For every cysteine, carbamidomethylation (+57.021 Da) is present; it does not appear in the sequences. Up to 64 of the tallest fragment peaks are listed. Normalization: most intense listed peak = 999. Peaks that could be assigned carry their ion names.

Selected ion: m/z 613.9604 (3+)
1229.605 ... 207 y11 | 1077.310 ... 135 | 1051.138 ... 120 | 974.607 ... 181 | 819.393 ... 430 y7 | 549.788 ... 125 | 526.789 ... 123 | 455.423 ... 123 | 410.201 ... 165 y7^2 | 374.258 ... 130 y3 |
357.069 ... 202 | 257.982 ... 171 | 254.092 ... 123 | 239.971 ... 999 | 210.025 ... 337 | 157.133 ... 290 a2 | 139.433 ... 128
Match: ALECHPDVVSDDQKAR
Est. probability: 60%
Other candidates: n/a
Neutral mass: 1838.859 Da

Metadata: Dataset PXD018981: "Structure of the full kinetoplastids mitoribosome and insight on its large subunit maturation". Organisms in this study: Leishmania tarentolae and Trypanosoma cruzi cruzi. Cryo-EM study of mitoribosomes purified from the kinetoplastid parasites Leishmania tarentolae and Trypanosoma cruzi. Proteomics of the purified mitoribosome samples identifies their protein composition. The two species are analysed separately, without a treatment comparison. Proteolytic enzyme: trypsin. Acquired on Q Exactive.